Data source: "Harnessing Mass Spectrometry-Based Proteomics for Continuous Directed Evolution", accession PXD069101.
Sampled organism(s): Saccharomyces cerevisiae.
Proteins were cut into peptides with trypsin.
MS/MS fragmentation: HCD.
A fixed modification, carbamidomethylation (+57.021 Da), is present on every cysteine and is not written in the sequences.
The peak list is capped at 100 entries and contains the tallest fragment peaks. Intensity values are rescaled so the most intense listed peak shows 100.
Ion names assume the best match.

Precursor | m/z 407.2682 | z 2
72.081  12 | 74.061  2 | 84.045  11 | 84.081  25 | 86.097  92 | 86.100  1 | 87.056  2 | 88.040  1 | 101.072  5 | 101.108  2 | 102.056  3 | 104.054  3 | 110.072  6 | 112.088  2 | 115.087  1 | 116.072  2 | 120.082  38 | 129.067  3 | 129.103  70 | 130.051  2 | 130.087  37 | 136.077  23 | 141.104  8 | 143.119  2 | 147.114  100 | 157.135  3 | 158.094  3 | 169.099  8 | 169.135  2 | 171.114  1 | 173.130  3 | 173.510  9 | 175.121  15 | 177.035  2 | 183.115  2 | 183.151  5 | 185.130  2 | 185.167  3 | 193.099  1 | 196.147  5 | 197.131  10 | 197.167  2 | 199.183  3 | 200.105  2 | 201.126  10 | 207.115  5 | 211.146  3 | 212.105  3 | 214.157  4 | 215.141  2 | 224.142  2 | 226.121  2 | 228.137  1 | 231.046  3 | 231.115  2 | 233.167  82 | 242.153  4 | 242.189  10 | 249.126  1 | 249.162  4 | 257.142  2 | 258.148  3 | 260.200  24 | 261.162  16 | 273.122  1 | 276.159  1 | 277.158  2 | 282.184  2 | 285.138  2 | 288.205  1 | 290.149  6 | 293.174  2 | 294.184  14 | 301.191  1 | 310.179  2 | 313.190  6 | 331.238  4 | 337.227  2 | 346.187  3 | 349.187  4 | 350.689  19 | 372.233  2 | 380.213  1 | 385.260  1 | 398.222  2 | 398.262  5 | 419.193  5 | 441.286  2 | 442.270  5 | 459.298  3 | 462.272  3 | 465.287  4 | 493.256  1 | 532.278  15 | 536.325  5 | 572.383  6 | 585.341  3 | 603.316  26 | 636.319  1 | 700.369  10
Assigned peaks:
| m/z | ion |
|---|---|
| 147.114 | y1 |
| 260.200 | y2 |
| 331.238 | y3 |
| 459.298 | y4 |
| 572.383 | y5 |
| 242.153 | b2 |
| 129.103 | y1-H2O |
| 130.087 | y1-NH3 |
| 242.189 | y2-H2O |
| 441.286 | y4-H2O |
| 442.270 | y4-NH3 |
| 224.142 | b2-H2O |
| 337.227 | b3-H2O |
| 465.287 | b4-H2O |
| 536.325 | b5-H2O |
| 101.072 | a1 |
| 214.157 | a2 |
| 398.262 | precursor-H2O++ |
| 313.190 | internal-IQA |
| 84.045 | immonium Q-NH3 |
| 84.081 | immonium K-NH3 |
| 86.097 | immonium L/I |
| 101.108 | immonium K |
Matches:
  QIIQAIK (confidence 99%)
Intensity explained: 48%; Bonds covered: 5 of 6; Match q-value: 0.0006